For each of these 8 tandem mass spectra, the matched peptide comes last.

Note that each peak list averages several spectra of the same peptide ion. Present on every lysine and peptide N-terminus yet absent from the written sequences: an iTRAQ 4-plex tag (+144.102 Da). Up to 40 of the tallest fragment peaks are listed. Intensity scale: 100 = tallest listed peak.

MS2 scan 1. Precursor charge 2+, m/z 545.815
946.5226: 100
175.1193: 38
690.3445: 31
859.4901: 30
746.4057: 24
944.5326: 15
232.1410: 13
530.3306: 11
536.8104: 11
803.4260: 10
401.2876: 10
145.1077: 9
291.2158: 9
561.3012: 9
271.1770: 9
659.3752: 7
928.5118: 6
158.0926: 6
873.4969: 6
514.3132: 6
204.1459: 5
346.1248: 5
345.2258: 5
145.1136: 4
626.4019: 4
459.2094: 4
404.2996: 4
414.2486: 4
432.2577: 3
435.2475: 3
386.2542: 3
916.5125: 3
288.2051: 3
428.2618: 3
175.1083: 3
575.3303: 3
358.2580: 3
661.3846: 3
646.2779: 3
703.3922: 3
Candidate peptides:
#1 SLSEEILR	very strong
Identified fragments:
946.5226: 100 "n/a"
175.1193: 38 "y1"
690.3445: 31 "b5"
859.4901: 30 "y7"
746.4057: 24 "y6"
944.5326: 15 "n/a"
232.1410: 13 "b1"
530.3306: 11 "y4"
536.8104: 11 "prec-H2O(2+)"
803.4260: 10 "b6"
401.2876: 10 "y3"
145.1077: 9 "tag ion"
291.2158: 9 "n/a"
561.3012: 9 "b4"
271.1770: 9 "y2-NH3"
659.3752: 7 "y5"
928.5118: 6 "n/a"
158.0926: 6 "y1-NH3"
873.4969: 6 "n/a"
514.3132: 6 "n/a"
204.1459: 5 "a1"
346.1248: 5 "SEE internal"
345.2258: 5 "b2"
145.1136: 4 "n/a"
626.4019: 4 "n/a"
459.2094: 4 "LSEE internal"
404.2996: 4 "n/a"
414.2486: 4 "b3-H2O"
432.2577: 3 "b3"
435.2475: 3 "n/a"
386.2542: 3 "n/a"
916.5125: 3 "b7"
288.2051: 3 "y2"
428.2618: 3 "n/a"
175.1083: 3 "n/a"
575.3303: 3 "n/a"
358.2580: 3 "n/a"
661.3846: 3 "n/a"
646.2779: 3 "n/a"
703.3922: 3 "n/a"

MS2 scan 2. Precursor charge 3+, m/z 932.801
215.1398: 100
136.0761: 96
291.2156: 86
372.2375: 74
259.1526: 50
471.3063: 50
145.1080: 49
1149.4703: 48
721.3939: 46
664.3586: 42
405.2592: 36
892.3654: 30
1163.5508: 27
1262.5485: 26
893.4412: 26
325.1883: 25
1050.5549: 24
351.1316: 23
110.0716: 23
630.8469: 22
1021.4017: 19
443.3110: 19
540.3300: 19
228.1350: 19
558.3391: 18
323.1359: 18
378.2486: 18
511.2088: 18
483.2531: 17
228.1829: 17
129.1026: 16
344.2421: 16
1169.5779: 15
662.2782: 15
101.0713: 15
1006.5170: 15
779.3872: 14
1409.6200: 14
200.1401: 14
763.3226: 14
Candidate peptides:
#1 NLVSYFEENDKYINDMQNK	very strong
Identified fragments:
215.1398: 100 "n/a"
136.0761: 96 "immonium Y"
291.2156: 86 "y1"
372.2375: 74 "b2"
259.1526: 50 "b1"
471.3063: 50 "b3"
145.1080: 49 "tag ion"
1149.4703: 48 "n/a"
721.3939: 46 "n/a"
664.3586: 42 "y4"
405.2592: 36 "y2"
892.3654: 30 "n/a"
1163.5508: 27 "y16(2+)"
1262.5485: 26 "n/a"
893.4412: 26 "n/a"
325.1883: 25 "n/a"
1050.5549: 24 "n/a"
351.1316: 23 "n/a"
110.0716: 23 "n/a"
630.8469: 22 "n/a"
1021.4017: 19 "n/a"
443.3110: 19 "a3"
540.3300: 19 "b4-H2O"
228.1350: 19 "IN internal"
558.3391: 18 "b4"
323.1359: 18 "n/a"
378.2486: 18 "n/a"
511.2088: 18 "n/a"
483.2531: 17 "n/a"
228.1829: 17 "n/a"
129.1026: 16 "n/a"
344.2421: 16 "a2"
1169.5779: 15 "y8"
662.2782: 15 "n/a"
101.0713: 15 "immonium Q"
1006.5170: 15 "y7"
779.3872: 14 "y5"
1409.6200: 14 "n/a"
200.1401: 14 "IN-CO internal"
763.3226: 14 "n/a"

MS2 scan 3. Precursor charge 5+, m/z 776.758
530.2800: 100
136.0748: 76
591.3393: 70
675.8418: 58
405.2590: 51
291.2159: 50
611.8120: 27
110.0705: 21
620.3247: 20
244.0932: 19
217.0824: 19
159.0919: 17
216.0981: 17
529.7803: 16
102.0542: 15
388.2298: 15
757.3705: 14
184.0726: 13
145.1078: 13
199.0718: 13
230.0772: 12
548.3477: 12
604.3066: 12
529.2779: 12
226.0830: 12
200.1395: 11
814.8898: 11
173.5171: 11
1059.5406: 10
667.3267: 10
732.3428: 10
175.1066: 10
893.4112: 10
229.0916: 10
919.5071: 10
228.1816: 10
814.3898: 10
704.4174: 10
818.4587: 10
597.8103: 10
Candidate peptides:
#1 MKPNANDYQYNENDADTDSEEDLTNIWNK	strong
Identified fragments:
530.2800: 100 "b7(2+)"
136.0748: 76 "immonium Y"
591.3393: 70 "y3"
675.8418: 58 "b9(2+)"
405.2590: 51 "y2"
291.2159: 50 "y1"
611.8120: 27 "b8(2+)"
110.0705: 21 "n/a"
620.3247: 20 "n/a"
244.0932: 19 "NE internal"
217.0824: 19 "DT internal"
159.0919: 17 "immonium W"
216.0981: 17 "TN internal"
529.7803: 16 "n/a"
102.0542: 15 "immonium E"
388.2298: 15 "y2-NH3"
757.3705: 14 "b10(2+)"
184.0726: 13 "n/a"
145.1078: 13 "tag ion"
199.0718: 13 "DT-H2O internal"
230.0772: 12 "ND internal"
548.3477: 12 "b2"
604.3066: 12 "n/a"
529.2779: 12 "n/a"
226.0830: 12 "NE-H2O internal"
200.1395: 11 "n/a"
814.8898: 11 "b11(2+) 13C"
173.5171: 11 "n/a"
1059.5406: 10 "b7"
667.3267: 10 "b9-NH3(2+)"
732.3428: 10 "n/a"
175.1066: 10 "n/a"
893.4112: 10 "n/a"
229.0916: 10 "n/a"
919.5071: 10 "y6"
228.1816: 10 "n/a"
814.3898: 10 "b11(2+)"
704.4174: 10 "y4"
818.4587: 10 "y5"
597.8103: 10 "n/a"

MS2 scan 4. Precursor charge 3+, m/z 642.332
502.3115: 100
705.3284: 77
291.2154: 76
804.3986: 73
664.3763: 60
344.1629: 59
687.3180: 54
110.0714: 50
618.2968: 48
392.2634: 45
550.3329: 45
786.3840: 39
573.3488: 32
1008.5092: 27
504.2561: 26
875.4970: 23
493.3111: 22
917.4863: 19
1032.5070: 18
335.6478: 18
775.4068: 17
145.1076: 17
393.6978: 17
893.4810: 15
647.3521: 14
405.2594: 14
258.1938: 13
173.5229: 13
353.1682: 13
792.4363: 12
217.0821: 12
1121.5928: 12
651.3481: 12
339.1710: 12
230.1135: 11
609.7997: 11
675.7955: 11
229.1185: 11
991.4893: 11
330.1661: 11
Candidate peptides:
#1 STGNNSVIDTQNGTTK	very strong
Identified fragments:
502.3115: 100 "n/a"
705.3284: 77 "b6"
291.2154: 76 "y1"
804.3986: 73 "b7"
664.3763: 60 "y5"
344.1629: 59 "TQN internal"
687.3180: 54 "b6-H2O"
110.0714: 50 "n/a"
618.2968: 48 "b5"
392.2634: 45 "y2"
550.3329: 45 "y4"
786.3840: 39 "b7-H2O"
573.3488: 32 "n/a"
1008.5092: 27 "y8"
504.2561: 26 "b4"
875.4970: 23 "n/a"
493.3111: 22 "y3"
917.4863: 19 "b8"
1032.5070: 18 "b9"
335.6478: 18 "n/a"
775.4068: 17 "y6-NH3"
145.1076: 17 "tag ion"
393.6978: 17 "n/a"
893.4810: 15 "y7"
647.3521: 14 "y5-NH3"
405.2594: 14 "n/a"
258.1938: 13 "n/a"
173.5229: 13 "n/a"
353.1682: 13 "n/a"
792.4363: 12 "y6"
217.0821: 12 "DT internal"
1121.5928: 12 "y9"
651.3481: 12 "n/a"
339.1710: 12 "n/a"
230.1135: 11 "TQ internal"
609.7997: 11 "n/a"
675.7955: 11 "n/a"
229.1185: 11 "ID internal"
991.4893: 11 "y8-NH3"
330.1661: 11 "IDT internal"

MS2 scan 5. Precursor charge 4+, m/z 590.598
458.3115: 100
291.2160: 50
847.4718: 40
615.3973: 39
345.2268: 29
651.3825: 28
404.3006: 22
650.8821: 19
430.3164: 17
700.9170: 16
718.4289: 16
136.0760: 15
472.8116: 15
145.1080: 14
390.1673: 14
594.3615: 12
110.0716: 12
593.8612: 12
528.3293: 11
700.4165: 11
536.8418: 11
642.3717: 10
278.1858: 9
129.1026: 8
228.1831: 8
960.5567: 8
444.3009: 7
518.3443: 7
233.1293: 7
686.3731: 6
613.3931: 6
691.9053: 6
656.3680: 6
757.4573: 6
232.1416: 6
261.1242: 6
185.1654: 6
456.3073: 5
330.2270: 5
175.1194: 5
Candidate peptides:
#1 SLLPYEIVNNQGKPNIK	very strong
Identified fragments:
458.3115: 100 "b3"
291.2160: 50 "y1"
847.4718: 40 "b6"
615.3973: 39 "y4"
345.2268: 29 "b2"
651.3825: 28 "y9(2+) 13C"
404.3006: 22 "y2"
650.8821: 19 "y9(2+)"
430.3164: 17 "a3"
700.9170: 16 "y10(2+) 13C"
718.4289: 16 "b5"
136.0760: 15 "immonium Y"
472.8116: 15 "y6(2+)"
145.1080: 14 "tag ion"
390.1673: 14 "PYE internal"
594.3615: 12 "y8(2+) 13C"
110.0716: 12 "n/a"
593.8612: 12 "y8(2+)"
528.3293: 11 "y7-NH3(2+)"
700.4165: 11 "y10(2+)"
536.8418: 11 "y7(2+)"
642.3717: 10 "y9-NH3(2+)"
278.1858: 9 "n/a"
129.1026: 8 "n/a"
228.1831: 8 "n/a"
960.5567: 8 "b7"
444.3009: 7 "y5(2+)"
518.3443: 7 "y3"
233.1293: 7 "PY-CO internal"
686.3731: 6 "n/a"
613.3931: 6 "n/a"
691.9053: 6 "y10-NH3(2+)"
656.3680: 6 "n/a"
757.4573: 6 "n/a"
232.1416: 6 "b1"
261.1242: 6 "PY internal"
185.1654: 6 "n/a"
456.3073: 5 "n/a"
330.2270: 5 "GK internal"
175.1194: 5 "n/a"

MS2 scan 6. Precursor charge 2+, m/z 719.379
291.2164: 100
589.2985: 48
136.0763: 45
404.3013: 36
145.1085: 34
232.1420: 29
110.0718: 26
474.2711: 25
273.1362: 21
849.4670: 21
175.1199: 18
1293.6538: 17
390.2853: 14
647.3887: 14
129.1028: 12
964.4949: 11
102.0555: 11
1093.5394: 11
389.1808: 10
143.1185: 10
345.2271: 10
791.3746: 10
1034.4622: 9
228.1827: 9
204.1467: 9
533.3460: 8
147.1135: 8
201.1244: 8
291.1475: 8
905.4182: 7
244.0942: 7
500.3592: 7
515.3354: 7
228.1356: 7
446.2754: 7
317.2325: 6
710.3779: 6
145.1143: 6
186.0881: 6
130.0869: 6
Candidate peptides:
#1 SIEDMANEIK	very strong
Identified fragments:
291.2164: 100 "y1"
589.2985: 48 "b4"
136.0763: 45 "n/a"
404.3013: 36 "y2"
145.1085: 34 "tag ion"
232.1420: 29 "b1"
110.0718: 26 "n/a"
474.2711: 25 "b3"
273.1362: 21 "n/a"
849.4670: 21 "y6"
175.1199: 18 "n/a"
1293.6538: 17 "n/a"
390.2853: 14 "n/a"
647.3887: 14 "y4"
129.1028: 12 "n/a"
964.4949: 11 "y7"
102.0555: 11 "immonium E"
1093.5394: 11 "y8"
389.1808: 10 "n/a"
143.1185: 10 "n/a"
345.2271: 10 "b2"
791.3746: 10 "b6"
1034.4622: 9 "b8"
228.1827: 9 "n/a"
204.1467: 9 "a1"
533.3460: 8 "y3"
147.1135: 8 "n/a"
201.1244: 8 "n/a"
291.1475: 8 "n/a"
905.4182: 7 "b7"
244.0942: 7 "NE internal"
500.3592: 7 "n/a"
515.3354: 7 "y3-H2O"
228.1356: 7 "n/a"
446.2754: 7 "a3"
317.2325: 6 "a2"
710.3779: 6 "prec-H2O(2+)"
145.1143: 6 "n/a"
186.0881: 6 "AN internal"
130.0869: 6 "n/a"

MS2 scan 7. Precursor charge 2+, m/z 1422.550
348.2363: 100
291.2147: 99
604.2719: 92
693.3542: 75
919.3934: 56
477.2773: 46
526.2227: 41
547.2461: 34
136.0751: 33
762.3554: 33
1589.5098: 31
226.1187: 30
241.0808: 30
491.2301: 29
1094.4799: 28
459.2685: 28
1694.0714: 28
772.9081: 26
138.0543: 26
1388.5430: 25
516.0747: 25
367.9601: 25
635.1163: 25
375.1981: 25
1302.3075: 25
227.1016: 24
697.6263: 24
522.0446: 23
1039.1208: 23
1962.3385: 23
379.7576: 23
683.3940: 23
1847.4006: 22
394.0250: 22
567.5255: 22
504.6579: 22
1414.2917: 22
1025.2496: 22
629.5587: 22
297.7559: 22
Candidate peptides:
#1 TEDGGWEWS[Phospho]DDEFDEESEEGK	strong
Identified fragments:
348.2363: 100 "y2"
291.2147: 99 "y1"
604.2719: 92 "b5"
693.3542: 75 "y5"
919.3934: 56 "b7"
477.2773: 46 "y3"
526.2227: 41 "n/a"
547.2461: 34 "b4"
136.0751: 33 "n/a"
762.3554: 33 "n/a"
1589.5098: 31 "n/a"
226.1187: 30 "n/a"
241.0808: 30 "n/a"
491.2301: 29 "n/a"
1094.4799: 28 "n/a"
459.2685: 28 "y3-H2O"
1694.0714: 28 "n/a"
772.9081: 26 "n/a"
138.0543: 26 "n/a"
1388.5430: 25 "n/a"
516.0747: 25 "n/a"
367.9601: 25 "n/a"
635.1163: 25 "n/a"
375.1981: 25 "b2"
1302.3075: 25 "n/a"
227.1016: 24 "n/a"
697.6263: 24 "n/a"
522.0446: 23 "n/a"
1039.1208: 23 "n/a"
1962.3385: 23 "n/a"
379.7576: 23 "n/a"
683.3940: 23 "n/a"
1847.4006: 22 "n/a"
394.0250: 22 "n/a"
567.5255: 22 "n/a"
504.6579: 22 "n/a"
1414.2917: 22 "n/a"
1025.2496: 22 "n/a"
629.5587: 22 "n/a"
297.7559: 22 "n/a"

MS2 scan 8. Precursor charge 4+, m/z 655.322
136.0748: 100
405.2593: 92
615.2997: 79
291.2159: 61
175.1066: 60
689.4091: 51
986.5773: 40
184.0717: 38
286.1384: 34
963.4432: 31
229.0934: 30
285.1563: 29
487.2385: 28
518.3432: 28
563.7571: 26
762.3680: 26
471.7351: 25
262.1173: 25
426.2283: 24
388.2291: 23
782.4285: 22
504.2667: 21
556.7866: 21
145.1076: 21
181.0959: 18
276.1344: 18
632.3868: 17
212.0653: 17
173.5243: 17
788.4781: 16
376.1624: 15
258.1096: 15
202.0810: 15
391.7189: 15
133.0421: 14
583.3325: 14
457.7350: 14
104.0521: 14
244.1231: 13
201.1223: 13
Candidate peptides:
#1 NNNQFSNYFNNMPTVGNINK	very strong
Identified fragments:
136.0748: 100 "immonium Y"
405.2593: 92 "y2"
615.2997: 79 "b4"
291.2159: 61 "y1"
175.1066: 60 "n/a"
689.4091: 51 "y5"
986.5773: 40 "y8"
184.0717: 38 "SN-H2O internal"
286.1384: 34 "n/a"
963.4432: 31 "b7"
229.0934: 30 "NN internal"
285.1563: 29 "GNI internal"
487.2385: 28 "b3"
518.3432: 28 "y3"
563.7571: 26 "n/a"
762.3680: 26 "b5"
471.7351: 25 "n/a"
262.1173: 25 "FN internal"
426.2283: 24 "n/a"
388.2291: 23 "y2-NH3"
782.4285: 22 "n/a"
504.2667: 21 "n/a"
556.7866: 21 "n/a"
145.1076: 21 "tag ion"
181.0959: 18 "n/a"
276.1344: 18 "QF internal"
632.3868: 17 "y4"
212.0653: 17 "n/a"
173.5243: 17 "n/a"
788.4781: 16 "y6"
376.1624: 15 "FNN internal"
258.1096: 15 "n/a"
202.0810: 15 "SN internal"
391.7189: 15 "n/a"
133.0421: 14 "n/a"
583.3325: 14 "n/a"
457.7350: 14 "n/a"
104.0521: 14 "immonium M"
244.1231: 13 "n/a"
201.1223: 13 "TV internal"

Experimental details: Origin (species): Plasmodium falciparum. The spectra were recorded with HCD fragmentation.